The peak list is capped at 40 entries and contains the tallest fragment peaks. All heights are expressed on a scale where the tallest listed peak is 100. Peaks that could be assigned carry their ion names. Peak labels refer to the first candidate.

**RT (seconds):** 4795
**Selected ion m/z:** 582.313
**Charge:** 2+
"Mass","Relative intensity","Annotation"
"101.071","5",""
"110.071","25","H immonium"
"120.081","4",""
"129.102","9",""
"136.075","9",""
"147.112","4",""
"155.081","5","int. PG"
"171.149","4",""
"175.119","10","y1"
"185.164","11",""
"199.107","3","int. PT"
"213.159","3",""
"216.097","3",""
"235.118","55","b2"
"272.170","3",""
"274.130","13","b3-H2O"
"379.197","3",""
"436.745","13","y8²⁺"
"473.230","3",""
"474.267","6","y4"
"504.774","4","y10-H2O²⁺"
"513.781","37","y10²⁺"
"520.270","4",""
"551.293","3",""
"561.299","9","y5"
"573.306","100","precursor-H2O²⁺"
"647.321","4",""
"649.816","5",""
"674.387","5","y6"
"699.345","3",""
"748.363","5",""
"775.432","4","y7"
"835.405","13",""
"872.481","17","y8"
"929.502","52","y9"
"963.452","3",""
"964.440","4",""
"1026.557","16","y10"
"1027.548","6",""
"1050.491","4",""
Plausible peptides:
1. HPGPTLSPTTR, firm, 99%
PTMs: none
Explained intensity: 76%
Source protein: Mucin-6 (MUC6, Q6W4X9)
Organism: Homo sapiens
Measured neutral mass: 1162.611 Da

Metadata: The sample under study is from Homo sapiens. Recorded for this sample: fraction: 01. Proteins were subjected to digestion with trypsin. Tandem mass spectra were obtained by HCD.